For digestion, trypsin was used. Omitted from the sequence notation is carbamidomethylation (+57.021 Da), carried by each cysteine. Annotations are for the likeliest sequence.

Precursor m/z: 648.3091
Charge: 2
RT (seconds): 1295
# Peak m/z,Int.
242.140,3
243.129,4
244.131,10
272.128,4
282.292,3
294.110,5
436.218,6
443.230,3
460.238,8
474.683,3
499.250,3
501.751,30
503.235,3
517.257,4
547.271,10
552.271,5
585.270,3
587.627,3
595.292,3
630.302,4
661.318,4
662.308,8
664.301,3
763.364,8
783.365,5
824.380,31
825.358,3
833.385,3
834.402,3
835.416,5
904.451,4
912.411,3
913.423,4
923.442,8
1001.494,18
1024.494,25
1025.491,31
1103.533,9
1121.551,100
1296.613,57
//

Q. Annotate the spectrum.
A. 460.238 y4, 547.271 y5, 661.318 y6, 824.380 y7, 923.442 y8, 1024.494 y9, 1121.551 y10, 272.128 b3, 1103.533 y10-H2O, 552.271 y10-H2O 2+, 244.131 a3, 1025.491 y9 iso1

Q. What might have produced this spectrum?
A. SSPTVYNSPTDK 99%

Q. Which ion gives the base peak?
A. m/z 1121.551 is assigned as y10, that is, the last 10 residues (PTVYNSPTDK), charge 1+.

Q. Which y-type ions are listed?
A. y4, y5, y6, y7, y8, y9 and y10.